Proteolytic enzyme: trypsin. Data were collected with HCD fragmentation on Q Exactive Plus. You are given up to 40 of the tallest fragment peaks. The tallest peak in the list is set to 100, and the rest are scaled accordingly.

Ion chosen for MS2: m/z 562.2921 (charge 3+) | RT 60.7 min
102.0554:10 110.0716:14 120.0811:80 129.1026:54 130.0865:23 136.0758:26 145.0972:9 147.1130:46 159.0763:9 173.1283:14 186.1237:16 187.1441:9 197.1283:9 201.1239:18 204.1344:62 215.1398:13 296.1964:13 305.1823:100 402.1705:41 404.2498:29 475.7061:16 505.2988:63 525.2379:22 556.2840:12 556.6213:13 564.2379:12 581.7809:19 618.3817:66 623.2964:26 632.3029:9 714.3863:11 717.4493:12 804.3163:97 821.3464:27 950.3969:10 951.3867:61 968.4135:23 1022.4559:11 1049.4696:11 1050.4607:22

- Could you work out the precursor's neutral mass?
  1683.854 Da [(m/z − 1.00728) × 3].

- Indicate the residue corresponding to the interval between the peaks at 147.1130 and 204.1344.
  Here the gap is 57.0214, a match for glycine (G) with its residue mass of 57.0215.

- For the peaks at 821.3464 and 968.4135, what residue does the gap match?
  A difference of 147.0671 is observed; it matches phenylalanine (F), residue mass 147.0684.

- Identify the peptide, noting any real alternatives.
  QEYREDFVLTVTGK, 99%

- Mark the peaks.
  [(102.06, "Imm-E"), (120.08, "Imm-F"), (129.10, "y1-H2O"), (130.09, "y1-NH3"), (136.08, "Imm-Y"), (147.11, "y1"), (159.08, "internal TG"), (173.13, "internal TV-CO"), (186.12, "y2-H2O"), (187.14, "internal LT-CO"), (197.13, "internal LT-H2O"), (201.12, "internal TV"), (204.13, "y2"), (215.14, "internal LT"), (305.18, "y3"), (402.17, "b6-H2O++"), (404.25, "y4"), (475.71, "b7-H2O++"), (505.30, "y5"), (525.24, "b8-H2O++"), (556.28, "precursor-H2O+++"), (556.62, "precursor-NH3+++"), (564.24, "internal YRED"), (581.78, "b9-H2O++"), (618.38, "y6"), (632.30, "b10-H2O++"), (714.39, "y12++"), (717.45, "y7"), (804.32, "b6-NH3"), (821.35, "b6"), (950.40, "b7-H2O"), (951.39, "b7-NH3"), (968.41, "b7"), (1049.47, "b8-H2O"), (1050.46, "b8-NH3")]

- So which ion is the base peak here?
  m/z: 305.1823 | Ion: y3 | Description: the last 3 residues (TGK), charge 1+

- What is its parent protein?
  Nuclear factor 1 B-type (NFIB, O00712), residues 86 to 99.

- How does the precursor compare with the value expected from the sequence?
  The expected m/z is 562.2895, making the error +4.5 ppm.